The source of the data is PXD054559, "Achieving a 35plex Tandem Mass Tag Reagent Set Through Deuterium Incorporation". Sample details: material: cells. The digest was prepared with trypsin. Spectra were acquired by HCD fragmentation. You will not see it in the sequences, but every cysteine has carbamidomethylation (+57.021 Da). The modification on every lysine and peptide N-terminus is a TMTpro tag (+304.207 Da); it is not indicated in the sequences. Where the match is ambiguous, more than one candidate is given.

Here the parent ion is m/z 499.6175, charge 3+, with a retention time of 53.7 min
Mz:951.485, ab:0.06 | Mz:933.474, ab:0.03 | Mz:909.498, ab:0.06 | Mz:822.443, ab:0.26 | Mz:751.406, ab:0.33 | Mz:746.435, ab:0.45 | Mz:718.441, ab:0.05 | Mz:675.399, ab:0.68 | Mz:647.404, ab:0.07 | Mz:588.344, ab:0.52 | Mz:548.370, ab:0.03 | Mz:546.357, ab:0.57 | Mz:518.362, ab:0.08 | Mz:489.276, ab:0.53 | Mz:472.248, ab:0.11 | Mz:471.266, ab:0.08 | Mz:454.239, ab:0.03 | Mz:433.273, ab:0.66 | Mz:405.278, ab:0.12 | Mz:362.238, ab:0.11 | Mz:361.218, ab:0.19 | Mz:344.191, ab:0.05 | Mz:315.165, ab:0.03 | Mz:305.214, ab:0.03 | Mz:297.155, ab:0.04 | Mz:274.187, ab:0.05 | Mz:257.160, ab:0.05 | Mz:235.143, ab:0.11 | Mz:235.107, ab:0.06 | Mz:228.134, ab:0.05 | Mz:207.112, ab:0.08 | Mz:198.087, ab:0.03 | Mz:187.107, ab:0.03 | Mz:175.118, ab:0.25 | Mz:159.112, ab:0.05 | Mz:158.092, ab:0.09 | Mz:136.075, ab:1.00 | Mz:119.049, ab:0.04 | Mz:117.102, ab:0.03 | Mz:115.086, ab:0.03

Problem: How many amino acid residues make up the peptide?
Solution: A total of 11 residues.

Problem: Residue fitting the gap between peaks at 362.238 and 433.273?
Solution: Observed 71.035, residue mass 71.037, matched to alanine (A).

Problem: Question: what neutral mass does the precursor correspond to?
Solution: The m/z less the proton mass (1.00728), all multiplied by 3, is 1495.831 Da.

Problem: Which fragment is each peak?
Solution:
y(1) +R: 175.118
y(2) +V: 274.187
y(3) +S: 361.218
y(4) +Q: 489.276
y(5) +V: 588.344
y(6) +Y: 751.406
y(7) +A: 822.443
y(8) +E: 951.485
b(1) +G: 362.238
b(2) +A: 433.273
b(3) +L: 546.357
b(4) +E: 675.399
b(5) +A: 746.435
b(6) +Y: 909.498
y(1)-NH3: 158.092
y(2)-NH3: 257.160
y(3)-NH3: 344.191
y(4)-H2O: 471.266
y(4)-NH3: 472.248
y(8)-H2O: 933.474
a(2): 405.278
a(3): 518.362
a(4): 647.404
a(5): 718.441
int. SV-CO: 159.112
int. SV: 187.107
int. AY-CO: 207.112
int. VQ: 228.134
int. AY: 235.107
int. VQS-H2O: 297.155
int. VQS: 315.165
Imm-Y: 136.075
intact tag: 305.214

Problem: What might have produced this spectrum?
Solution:
#1 GALEAYVQSVR (confident)

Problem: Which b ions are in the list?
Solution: b1, b2, b3, b4, b5 and b6.